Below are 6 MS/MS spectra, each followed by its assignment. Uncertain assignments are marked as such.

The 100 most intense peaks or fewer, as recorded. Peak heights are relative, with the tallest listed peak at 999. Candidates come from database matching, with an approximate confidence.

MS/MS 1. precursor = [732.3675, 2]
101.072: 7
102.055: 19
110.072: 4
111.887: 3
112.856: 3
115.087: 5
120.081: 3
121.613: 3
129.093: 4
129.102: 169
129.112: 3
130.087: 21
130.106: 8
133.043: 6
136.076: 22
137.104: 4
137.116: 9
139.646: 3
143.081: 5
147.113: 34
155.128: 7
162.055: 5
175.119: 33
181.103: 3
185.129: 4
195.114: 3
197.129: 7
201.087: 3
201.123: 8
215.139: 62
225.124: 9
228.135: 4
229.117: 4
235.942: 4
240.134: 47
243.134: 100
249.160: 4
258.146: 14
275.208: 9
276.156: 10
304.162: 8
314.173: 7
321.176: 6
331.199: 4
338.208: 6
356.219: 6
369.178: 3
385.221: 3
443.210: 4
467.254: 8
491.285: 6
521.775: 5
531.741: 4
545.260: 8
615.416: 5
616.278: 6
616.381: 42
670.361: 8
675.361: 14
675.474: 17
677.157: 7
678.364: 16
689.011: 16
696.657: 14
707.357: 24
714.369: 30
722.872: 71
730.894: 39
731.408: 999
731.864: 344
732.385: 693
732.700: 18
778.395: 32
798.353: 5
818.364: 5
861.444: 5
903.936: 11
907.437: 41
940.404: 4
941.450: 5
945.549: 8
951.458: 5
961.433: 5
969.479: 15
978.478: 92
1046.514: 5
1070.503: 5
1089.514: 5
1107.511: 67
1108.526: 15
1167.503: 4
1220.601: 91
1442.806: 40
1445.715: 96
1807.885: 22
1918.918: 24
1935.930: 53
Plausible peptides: {"ELLEAEASESKEK selected as M+1": "99%"}
Residues the ladder does not order: E1-L2, S8-E9, S10-K11
Labelled peaks: 102.055 = a1 | 129.102 = y1-H2O | 130.087 = y1-NH3 | 130.106 = y1-H2O iso1 | 147.113 = y1 | 201.087 = EA internal | 215.139 = a2 | 225.124 = b2-H2O | 243.134 = b2 | 258.146 = y2-H2O | 276.156 = y2 | 314.173 = LEA internal | 338.208 = b3-H2O | 356.219 = b3 | 467.254 = b4-H2O | 491.285 = y4 | 545.260 = y10-H2O²⁺ | 707.357 = y6 | 731.864 = precursor²⁺ | 778.395 = y7 | 907.437 = y8 | 978.478 = y9 | 1089.514 = y10-H2O | 1107.511 = y10 | 1220.601 = y11

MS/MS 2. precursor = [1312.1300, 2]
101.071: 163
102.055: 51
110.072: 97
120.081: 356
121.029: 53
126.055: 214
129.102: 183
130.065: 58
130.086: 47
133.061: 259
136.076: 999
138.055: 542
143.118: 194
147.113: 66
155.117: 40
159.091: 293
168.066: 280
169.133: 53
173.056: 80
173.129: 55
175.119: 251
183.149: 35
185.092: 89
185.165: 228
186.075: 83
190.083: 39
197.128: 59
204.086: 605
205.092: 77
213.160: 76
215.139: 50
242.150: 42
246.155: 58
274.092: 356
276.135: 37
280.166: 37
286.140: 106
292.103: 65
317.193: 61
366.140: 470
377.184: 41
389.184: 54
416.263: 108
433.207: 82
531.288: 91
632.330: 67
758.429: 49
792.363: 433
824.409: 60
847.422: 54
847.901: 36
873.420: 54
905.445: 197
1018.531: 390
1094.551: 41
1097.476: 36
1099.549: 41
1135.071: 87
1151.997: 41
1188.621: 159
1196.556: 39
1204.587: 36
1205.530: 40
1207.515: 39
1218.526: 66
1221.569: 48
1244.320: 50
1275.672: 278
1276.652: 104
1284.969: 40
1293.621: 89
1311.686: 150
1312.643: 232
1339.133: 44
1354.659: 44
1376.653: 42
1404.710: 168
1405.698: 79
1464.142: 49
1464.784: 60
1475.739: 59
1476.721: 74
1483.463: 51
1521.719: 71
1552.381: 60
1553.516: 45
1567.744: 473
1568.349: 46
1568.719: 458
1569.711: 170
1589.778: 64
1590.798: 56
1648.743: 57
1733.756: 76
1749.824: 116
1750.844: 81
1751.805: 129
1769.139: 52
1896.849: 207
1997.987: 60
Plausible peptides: {"TTTFFQFC(+57.02)NAESGILLC(+57.02)TDVAAR selected as M+1": "90%"}
Residues the ladder does not order: T1-F7, G13-I14
Labelled peaks: 101.071 = immonium Q | 102.055 = immonium E | 120.081 = immonium F | 175.119 = y1 | 185.092 = b2-H2O | 242.150 = VAA internal | 246.155 = y2 | 286.140 = b3-H2O | 317.193 = y3 | 416.263 = y4 | 433.207 = b4-H2O | 531.288 = y5 | 632.330 = y6 | 792.363 = y7 | 873.420 = b7 | 905.445 = y8 | 1018.531 = y9 | 1188.621 = y11 | 1218.526 = b10 | 1275.672 = y12 | 1404.710 = y13 | 1475.739 = y14 | 1589.778 = y15 | 1749.824 = y16

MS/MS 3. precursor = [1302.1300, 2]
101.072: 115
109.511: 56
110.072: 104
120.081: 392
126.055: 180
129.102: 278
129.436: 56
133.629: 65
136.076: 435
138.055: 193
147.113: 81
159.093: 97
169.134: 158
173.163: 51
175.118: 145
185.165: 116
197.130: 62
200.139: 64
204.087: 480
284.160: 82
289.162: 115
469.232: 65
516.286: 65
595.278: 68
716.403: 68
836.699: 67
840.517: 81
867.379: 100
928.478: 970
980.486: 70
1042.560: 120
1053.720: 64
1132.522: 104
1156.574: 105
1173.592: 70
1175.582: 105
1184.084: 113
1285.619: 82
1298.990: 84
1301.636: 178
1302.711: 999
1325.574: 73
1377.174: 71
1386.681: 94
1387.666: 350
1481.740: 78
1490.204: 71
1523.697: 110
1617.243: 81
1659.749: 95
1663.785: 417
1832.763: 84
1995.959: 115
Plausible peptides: {"AYPVSGSFEYLTEDLPDSIQVGGR selected as M+3": "90%"}
Residues the ladder does not order: A1-L11, E13-L15, P16-D17, S18-I19, Q20-V21
Labelled peaks: 101.072 = immonium Q | 120.081 = immonium F | 136.076 = immonium Y | 175.118 = y1 | 284.160 = PVS internal | 289.162 = y3 | 516.286 = y5 | 716.403 = y7 | 928.478 = y9 | 1285.619 = y12 | 1386.681 = y13 | 1481.740 = y14-H2O

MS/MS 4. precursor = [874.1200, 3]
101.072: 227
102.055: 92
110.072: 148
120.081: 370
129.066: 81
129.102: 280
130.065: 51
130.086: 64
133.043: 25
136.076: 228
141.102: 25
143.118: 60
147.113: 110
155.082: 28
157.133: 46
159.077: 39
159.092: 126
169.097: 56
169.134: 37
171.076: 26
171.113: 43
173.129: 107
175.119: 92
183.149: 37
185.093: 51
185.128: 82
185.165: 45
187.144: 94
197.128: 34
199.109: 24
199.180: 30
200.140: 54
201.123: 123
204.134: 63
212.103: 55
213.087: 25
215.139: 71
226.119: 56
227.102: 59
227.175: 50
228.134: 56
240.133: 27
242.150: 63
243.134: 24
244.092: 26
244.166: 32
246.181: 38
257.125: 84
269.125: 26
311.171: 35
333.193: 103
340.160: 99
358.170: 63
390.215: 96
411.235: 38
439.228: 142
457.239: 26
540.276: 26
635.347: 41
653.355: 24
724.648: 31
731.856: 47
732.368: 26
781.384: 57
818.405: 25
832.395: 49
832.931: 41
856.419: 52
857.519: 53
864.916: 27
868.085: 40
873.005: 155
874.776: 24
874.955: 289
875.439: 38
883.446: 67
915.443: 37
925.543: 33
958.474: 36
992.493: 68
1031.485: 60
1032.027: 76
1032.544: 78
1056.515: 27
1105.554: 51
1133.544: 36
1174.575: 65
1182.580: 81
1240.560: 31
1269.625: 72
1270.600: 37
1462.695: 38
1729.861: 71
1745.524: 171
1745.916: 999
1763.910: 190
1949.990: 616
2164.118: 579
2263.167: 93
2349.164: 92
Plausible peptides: {"AGQTVTIWGADAGVSH(+57.02)SPPSVLVWK": "30%", "AGQTVTIWGAD(+57.02)AGVSHSPPSVLVWK": "5%"}
These differ only in where the modification sits.
Labelled peaks, taking the likeliest candidate: 101.072 = a2 | 110.072 = immonium H | 129.066 = b2 | 129.102 = y1-H2O | 130.086 = y1-NH3 | 147.113 = y1 | 159.092 = immonium W | 173.129 = TV-CO internal | 185.093 = SP internal | 187.144 = TI-CO internal | 197.128 = TI-H2O internal | 201.123 = TV internal | 215.139 = TI internal | 228.134 = AGV internal | 244.092 = GAD internal | 257.125 = b3 | 333.193 = y2 | 340.160 = b4-H2O | 358.170 = b4 | 439.228 = b5-H2O | 457.239 = b5 | 540.276 = b6-H2O | 653.355 = b7-H2O | 925.543 = y8 | 1032.027 = y19²⁺ | 1745.916 = y17-H2O | 1763.910 = y17 | 1949.990 = y18 | 2164.118 = y20 | 2263.167 = y21

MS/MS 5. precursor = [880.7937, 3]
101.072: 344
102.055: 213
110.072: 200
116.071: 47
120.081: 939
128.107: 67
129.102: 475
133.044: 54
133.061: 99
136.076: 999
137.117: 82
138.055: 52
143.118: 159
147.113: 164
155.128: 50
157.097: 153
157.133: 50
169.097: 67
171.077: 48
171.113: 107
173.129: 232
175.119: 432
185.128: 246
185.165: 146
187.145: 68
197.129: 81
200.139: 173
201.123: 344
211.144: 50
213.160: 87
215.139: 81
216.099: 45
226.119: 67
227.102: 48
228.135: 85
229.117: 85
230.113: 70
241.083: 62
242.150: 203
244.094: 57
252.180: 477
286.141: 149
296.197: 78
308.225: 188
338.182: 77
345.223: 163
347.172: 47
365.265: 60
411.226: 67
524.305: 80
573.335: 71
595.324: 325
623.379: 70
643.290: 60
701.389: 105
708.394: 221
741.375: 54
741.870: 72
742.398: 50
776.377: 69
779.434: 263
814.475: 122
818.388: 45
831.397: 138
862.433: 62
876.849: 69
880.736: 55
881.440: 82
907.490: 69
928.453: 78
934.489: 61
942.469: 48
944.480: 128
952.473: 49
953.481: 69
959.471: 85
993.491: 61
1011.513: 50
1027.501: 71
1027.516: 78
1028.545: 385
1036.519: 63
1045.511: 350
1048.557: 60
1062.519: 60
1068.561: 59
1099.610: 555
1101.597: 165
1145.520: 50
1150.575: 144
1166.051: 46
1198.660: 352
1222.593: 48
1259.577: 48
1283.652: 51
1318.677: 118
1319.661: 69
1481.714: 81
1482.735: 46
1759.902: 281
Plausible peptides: {"LSILDLVVAM(+15.99)SPYANEQALGSLYR selected as M+1": "65%"}
Labelled peaks: 101.072 = immonium Q | 102.055 = immonium E | 136.076 = immonium Y | 173.129 = a2 | 175.119 = y1 | 201.123 = b2 | 242.150 = ALG internal | 296.197 = b3-H2O | 338.182 = y2 | 524.305 = b5-H2O | 595.324 = y5 | 708.394 = y6 | 741.375 = y13²⁺ | 741.870 = y13²⁺ iso1 | 776.377 = y14-NH3²⁺ | 779.434 = y7 | 907.490 = y8 | 1036.519 = y9 | 1150.575 = y10 | 1481.714 = y13

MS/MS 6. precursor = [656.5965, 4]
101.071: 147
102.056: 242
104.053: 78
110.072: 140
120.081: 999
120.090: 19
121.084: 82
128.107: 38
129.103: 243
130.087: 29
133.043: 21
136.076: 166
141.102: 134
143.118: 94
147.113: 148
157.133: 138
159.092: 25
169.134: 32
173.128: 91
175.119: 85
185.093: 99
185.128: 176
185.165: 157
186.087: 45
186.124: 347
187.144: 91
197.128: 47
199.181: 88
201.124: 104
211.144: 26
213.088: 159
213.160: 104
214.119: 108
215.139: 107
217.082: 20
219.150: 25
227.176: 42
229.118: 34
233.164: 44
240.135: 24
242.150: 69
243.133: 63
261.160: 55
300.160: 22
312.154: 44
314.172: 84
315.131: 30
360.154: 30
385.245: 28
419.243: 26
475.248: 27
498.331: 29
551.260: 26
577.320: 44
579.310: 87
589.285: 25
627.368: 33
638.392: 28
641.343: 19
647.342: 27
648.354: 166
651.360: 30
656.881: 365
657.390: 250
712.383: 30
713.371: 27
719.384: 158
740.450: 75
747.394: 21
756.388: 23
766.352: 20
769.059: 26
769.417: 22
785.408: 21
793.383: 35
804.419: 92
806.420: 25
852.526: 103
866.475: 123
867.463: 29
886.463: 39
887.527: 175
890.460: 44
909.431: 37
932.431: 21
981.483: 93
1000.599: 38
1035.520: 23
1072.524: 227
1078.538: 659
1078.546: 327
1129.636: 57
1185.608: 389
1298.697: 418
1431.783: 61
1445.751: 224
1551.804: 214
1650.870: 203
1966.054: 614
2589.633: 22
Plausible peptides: {"HKDVGSLMFGILFVPDFAASTLEK selected as M+1": "90%"}
Residues the ladder does not order: H1-G10, S20-E23
Labelled peaks: 102.056 = immonium E | 104.053 = immonium M | 110.072 = immonium H | 120.081 = immonium F | 121.084 = immonium F iso1 | 129.103 = y1-H2O | 130.087 = y1-NH3 | 147.113 = y1 | 312.154 = VPD internal | 360.154 = PDF internal | 577.320 = y5 | 641.343 = b12-NH3²⁺ | 648.354 = y6 | 719.384 = y7 | 866.475 = y8 | 981.483 = y9 | 1072.524 = b10 | 1078.538 = y10 | 1185.608 = b11 | 1298.697 = b12 | 1445.751 = b13

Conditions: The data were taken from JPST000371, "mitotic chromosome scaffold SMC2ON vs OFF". Sample species: Gallus gallus. The proteins underwent trypsin digestion. Spectra from LTQ Orbitrap Velos.